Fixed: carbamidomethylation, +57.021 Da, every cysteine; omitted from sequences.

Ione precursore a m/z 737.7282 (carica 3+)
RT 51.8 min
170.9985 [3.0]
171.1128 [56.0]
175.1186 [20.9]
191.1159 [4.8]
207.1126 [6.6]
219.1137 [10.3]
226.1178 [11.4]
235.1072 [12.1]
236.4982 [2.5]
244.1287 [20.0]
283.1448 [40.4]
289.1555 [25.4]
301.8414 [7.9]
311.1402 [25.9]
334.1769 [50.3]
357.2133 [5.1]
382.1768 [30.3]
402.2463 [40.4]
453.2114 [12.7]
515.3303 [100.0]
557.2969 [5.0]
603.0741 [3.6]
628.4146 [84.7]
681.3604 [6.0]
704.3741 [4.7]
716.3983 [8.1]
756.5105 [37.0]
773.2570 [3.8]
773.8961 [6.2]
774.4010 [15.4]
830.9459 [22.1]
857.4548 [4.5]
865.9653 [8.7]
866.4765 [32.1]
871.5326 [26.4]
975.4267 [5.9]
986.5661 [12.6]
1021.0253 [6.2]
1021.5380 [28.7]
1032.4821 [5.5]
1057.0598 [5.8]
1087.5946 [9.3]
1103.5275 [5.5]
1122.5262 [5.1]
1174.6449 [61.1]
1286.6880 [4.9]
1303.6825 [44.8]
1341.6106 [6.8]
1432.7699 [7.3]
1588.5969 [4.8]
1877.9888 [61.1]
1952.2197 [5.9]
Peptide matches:
* VAYFALDKESTDDKIILNR | almost certain, 99%
Monoisotopic mass: 2210.1583 Da; Precursor error: +2.0 ppm; Share of listed intensity explained: 78%; From protein: glutamine--tRNA ligase (SMACR_03036, A0A8S8ZTZ8); Organism: Sordaria macrospora; Neutral mass: 2210.163 Da; Residues whose order the peaks leave open: V1-A2, A5-L6, L17-N18
Peak identities: 175.1186 (y1), 402.2463 (y3), 515.3303 (y4), 628.4146 (y5), 756.5105 (y6), 871.5326 (y7), 986.5661 (y8), 1087.5946 (y9), 1174.6449 (y10), 1303.6825 (y11), 716.3983 (y12²⁺), 773.8961 (y13²⁺), 865.9653 (y15²⁺), 1877.9888 (y16), 1021.0253 (y17²⁺), 171.1128 (b2), 334.1769 (b3), 857.4548 (y15-NH3²⁺), 191.1159 (internal-FA-CO), 207.1126 (internal-AY-CO), 219.1137 (internal-FA), 235.1072 (internal-AY), 244.1287 (internal-DK), 283.1448 (internal-YF-CO), 311.1402 (internal-YF), 357.2133 (internal-LDK), 382.1768 (internal-AYF), 453.2114 (internal-AYFA)

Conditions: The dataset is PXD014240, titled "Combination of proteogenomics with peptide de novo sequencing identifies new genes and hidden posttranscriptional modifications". This one is from Sordaria macrospora. Experimental condition: strain: R19027 (wild type); genotype: wild type; genome: PRJNA391581; material: mycelium; time: 7 days; medium: BMM liquid medium; method: trypsin digestion, pH 8. The peptides come from proteins digested with trypsin.